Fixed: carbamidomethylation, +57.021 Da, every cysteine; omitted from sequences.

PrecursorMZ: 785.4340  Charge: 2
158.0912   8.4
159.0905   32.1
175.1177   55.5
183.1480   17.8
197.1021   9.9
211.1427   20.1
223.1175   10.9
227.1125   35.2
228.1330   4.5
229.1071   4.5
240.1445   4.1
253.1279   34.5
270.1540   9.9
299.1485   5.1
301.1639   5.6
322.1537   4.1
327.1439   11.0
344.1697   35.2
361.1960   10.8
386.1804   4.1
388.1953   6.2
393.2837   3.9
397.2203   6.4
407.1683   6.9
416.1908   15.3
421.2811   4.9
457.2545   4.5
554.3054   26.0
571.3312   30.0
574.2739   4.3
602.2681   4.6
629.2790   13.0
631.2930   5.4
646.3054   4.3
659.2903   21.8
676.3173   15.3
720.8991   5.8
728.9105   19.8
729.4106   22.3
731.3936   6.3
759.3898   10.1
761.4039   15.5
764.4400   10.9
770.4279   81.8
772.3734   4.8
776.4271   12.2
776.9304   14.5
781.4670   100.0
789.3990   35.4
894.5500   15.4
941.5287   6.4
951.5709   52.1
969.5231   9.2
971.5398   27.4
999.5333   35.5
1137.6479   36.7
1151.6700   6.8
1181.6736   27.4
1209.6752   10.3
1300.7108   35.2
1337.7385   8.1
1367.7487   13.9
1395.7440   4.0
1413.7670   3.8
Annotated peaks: 158.09 is y1-NH3, 159.09 is imm. W, 175.12 is y1, 183.15 is int IP-CO, 211.14 is int IP, 253.13 is b2-NH3, 270.15 is b2, 344.17 is y2-NH3, 361.20 is y2, 397.22 is int PIW, 407.17 is int YWG, 416.19 is b3-NH3, 421.28 is int IPLP, 457.25 is y3-NH3, 554.31 is y4-NH3, 571.33 is y4, 602.27 is b4-NH3, 659.29 is b5-NH3, 676.32 is b5, 728.91 is y11++, 729.41 is y11++ isotope, 761.40 is a6, 764.44 is y6-NH3, 772.37 is b6-NH3, 776.43 is parent-H2O++, 776.93 is parent-H2O++ isotope, 781.47 is y6, 789.40 is b6, 894.55 is y7, 951.57 is y8, 971.54 is a8, 999.53 is b8, 1137.65 is y9, 1181.67 is a10, 1209.68 is b10, 1300.71 is y10, 1367.75 is a11, 1395.74 is b11
Rank 1: [+26.0157]-SRYWGIPLPIWR (prob. 90%)
Modifications: an acetaldehyde adduct on the N-terminus; Monoisotopic mass: 1568.8616 Da; Matched intensity: 76%; Bonds covered: 9 of 11; Source protein: Isoleucine--tRNA ligase (ileS, A5FM29); Location: 516-527; Organism: Flavobacterium johnsoniae; Observed mass: 1568.853 Da; Residues the ladder does not order: P7-L8, P9-I10

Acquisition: Source species: Flavobacterium johnsoniae UW101. Sample details: strain: UW101; material: soluble fraction; extract: SDS-PAGE gel bands, trypsin digest. enzyme=trypsin. Instrument = Orbitrap Fusion Lumos.